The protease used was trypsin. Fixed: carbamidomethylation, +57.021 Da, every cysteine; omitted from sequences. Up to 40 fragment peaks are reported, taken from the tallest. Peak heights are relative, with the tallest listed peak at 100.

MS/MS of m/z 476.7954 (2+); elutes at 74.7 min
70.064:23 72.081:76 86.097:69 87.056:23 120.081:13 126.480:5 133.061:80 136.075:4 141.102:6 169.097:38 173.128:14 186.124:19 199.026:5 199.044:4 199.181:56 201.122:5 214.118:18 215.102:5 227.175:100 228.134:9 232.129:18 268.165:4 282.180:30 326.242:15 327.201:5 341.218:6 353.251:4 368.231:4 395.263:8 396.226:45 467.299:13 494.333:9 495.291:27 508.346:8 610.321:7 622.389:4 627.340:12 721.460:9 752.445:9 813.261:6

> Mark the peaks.
133.061 is y1 +N | 232.129 is y2 +V | 627.340 is y6 | 227.175 is b2 +LL | 326.242 is b3 +V | 494.333 is b5 +PA | 721.460 is b7 +IN | 214.118 is y2-H2O | 215.102 is y2-NH3 | 610.321 is y6-NH3 | 199.181 is a2 | 141.102 is PA-CO internal | 169.097 is PA internal | 228.134 is IN internal | 268.165 is VPA internal | 282.180 is PAI internal | 327.201 is INV internal | 396.226 is PAIN internal | 495.291 is PAINV internal | 70.064 is Imm-P | 72.081 is Imm-V | 86.097 is Imm-L/I | 87.056 is Imm-N

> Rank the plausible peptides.
LLVPAINVN
Conf.: high, 98%